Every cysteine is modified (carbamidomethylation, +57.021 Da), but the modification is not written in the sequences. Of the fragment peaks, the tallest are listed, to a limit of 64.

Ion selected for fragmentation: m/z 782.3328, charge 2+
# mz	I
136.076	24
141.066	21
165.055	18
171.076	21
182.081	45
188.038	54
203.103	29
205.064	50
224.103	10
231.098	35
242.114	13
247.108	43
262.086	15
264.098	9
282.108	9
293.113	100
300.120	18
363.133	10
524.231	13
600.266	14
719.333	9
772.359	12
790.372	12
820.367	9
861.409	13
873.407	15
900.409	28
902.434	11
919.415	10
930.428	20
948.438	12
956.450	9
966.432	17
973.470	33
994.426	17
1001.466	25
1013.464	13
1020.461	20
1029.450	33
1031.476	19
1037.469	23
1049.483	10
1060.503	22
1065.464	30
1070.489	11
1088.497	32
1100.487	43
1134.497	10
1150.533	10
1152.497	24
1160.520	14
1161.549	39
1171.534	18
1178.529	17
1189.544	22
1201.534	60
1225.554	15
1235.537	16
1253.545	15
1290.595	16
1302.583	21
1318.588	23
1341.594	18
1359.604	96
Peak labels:
mz,ion
182.081,y1
900.409,y8
1029.450,y9
1100.487,y10
1201.534,y11
1302.583,y12
1359.604,y13
205.064,b2
262.086,b3
363.133,b4
820.367,b8
994.426,b10
1065.464,b11
1152.497,b12
1253.545,b13
293.113,y2-H2O
1341.594,y13-H2O
141.066,b2-CH4SO
600.266,b7-CH4SO
930.428,b10-CH4SO
1001.466,b11-CH4SO
524.231,b11-H2O²⁺
1088.497,b12-CH4SO
1189.544,b13-CH4SO
1235.537,b13-H2O
1318.588,b14-CH4SO
966.432,a10
1037.469,a11
1225.554,a13
203.103,int. TT
231.098,int. TE
136.076,imm. Y
Possible sequences:
#1 GM[Oxidation]GTTAERSSASTEY | 0.99
Elemental formula: C61H98N18O28S
Precursor mass error: -0.5 ppm
Explained intensity: 63%
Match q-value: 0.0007
Taxon: Caenorhabditis elegans

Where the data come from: The sample originates from Caenorhabditis elegans. Protein digestion was performed with chymotrypsin.